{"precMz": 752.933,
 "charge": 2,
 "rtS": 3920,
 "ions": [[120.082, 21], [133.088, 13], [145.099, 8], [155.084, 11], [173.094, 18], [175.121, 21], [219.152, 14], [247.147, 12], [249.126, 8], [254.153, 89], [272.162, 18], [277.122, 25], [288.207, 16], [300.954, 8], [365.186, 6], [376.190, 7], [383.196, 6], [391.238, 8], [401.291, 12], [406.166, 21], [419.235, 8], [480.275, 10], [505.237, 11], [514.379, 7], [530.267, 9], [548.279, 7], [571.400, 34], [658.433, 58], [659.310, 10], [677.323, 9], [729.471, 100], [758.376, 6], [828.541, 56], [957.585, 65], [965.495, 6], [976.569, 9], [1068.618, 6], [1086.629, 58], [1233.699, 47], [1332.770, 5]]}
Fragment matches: 120.082 imm(F); 145.099 a2; 155.084 b2-H2O; 173.094 b2; 175.121 y1; 219.152 int. VF-CO; 247.147 int. VF; 249.126 int. FE-CO; 254.153 b3-H2O; 272.162 b3; 277.122 int. FE; 288.207 y2; 376.190 int. VFE; 391.238 a4; 401.291 y3; 406.166 int. FEE; 419.235 b4; 505.237 int. VFEE; 514.379 y4; 530.267 b5-H2O; 548.279 b5; 571.400 y5; 658.433 y6; 659.310 b6-H2O; 677.323 b6; 729.471 y7; 758.376 b7-H2O; 828.541 y8; 957.585 y9; 1068.618 y10-H2O; 1086.629 y10; 1233.699 y11; 1332.770 y12
Interpretation: ATVFEEVASGLILR - very strong
Molecular formula: C68H113N17O21
Calculated mass: 1503.8297 Da
Cleavages seen: 12 of 13
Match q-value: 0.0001
Order taken from the database: A1-T2

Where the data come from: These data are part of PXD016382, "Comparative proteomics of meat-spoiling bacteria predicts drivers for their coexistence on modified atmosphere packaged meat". The proteins underwent trypsin digestion. Setup: Q Exactive HF-X, HCD.